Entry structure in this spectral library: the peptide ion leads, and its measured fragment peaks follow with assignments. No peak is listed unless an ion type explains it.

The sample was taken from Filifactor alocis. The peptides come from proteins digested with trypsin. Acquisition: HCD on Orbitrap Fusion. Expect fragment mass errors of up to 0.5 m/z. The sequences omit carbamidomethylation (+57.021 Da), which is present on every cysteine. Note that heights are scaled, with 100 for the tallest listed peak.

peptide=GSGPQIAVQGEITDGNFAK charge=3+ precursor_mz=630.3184
147.01  11% <y1>
218.13  8% <y2>
376.79  11% <y7^2+>
410.15  11% <b5-NH3>
461.20  8% <y4-H2O>
519.21  8% <y5-NH3>
536.24  32% <y5>
537.14  14% <y5 iso1>
540.23  13% <b6>
611.17  19% <b7>
651.28  36% <y6>
652.20  16% <y6 iso1>
710.19  13% <b8>
731.83  10% <y14^2+>
735.23  8% <y7-NH3>
752.28  100% <y7>
753.22  53% <y7 iso1>
865.32  37% <y8>
866.19  18% <y8 iso1>
994.44  14% <y9>
1024.45  23% <b11>
1025.40  17% <b11 iso1>
1051.33  45% <y10>
1052.36  30% <y10 iso1>
1179.42  8% <y11>
Estimated confidence: 0.99